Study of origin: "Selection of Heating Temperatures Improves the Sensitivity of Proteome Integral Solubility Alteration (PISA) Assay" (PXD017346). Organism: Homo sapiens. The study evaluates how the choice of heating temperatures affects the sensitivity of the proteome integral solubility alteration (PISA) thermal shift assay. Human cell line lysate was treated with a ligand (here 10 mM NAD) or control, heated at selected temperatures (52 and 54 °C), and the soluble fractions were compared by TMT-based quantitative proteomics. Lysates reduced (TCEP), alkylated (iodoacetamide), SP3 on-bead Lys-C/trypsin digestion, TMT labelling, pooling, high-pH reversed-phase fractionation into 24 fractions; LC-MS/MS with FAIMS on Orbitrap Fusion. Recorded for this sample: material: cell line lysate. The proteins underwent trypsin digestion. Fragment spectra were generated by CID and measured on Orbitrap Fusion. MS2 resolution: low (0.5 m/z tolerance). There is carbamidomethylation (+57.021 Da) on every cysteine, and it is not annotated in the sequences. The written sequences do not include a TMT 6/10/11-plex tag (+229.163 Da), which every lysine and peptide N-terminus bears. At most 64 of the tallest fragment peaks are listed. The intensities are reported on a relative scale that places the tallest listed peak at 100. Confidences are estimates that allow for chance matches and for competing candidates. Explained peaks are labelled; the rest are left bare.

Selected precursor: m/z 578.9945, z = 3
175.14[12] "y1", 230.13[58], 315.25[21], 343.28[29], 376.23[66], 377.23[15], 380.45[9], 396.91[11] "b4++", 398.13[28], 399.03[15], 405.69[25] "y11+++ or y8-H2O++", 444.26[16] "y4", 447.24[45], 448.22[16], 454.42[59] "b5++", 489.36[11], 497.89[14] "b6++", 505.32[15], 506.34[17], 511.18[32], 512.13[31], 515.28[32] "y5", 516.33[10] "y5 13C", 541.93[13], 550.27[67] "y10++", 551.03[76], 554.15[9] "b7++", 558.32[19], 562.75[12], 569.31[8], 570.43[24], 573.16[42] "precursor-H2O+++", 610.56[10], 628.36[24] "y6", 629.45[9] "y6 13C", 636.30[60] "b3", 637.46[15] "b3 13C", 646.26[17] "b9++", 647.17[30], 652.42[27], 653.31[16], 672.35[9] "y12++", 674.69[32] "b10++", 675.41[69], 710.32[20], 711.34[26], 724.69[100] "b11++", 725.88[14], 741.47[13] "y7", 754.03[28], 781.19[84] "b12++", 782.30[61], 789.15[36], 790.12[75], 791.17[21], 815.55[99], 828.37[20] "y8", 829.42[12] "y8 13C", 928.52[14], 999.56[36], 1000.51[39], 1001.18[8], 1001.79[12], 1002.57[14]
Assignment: YQDRDSLIAGVIR (99%)
Mods: only the fixed ones
Calculated mass: 1733.9627 Da
Precursor mass error: -0.6 ppm
Matched intensity: 36%
Protein: TBC1 domain family member 17 (TBC1D17, Q9HA65)
Taxon: Homo sapiens
Residues whose order the peaks leave open: Q2-D3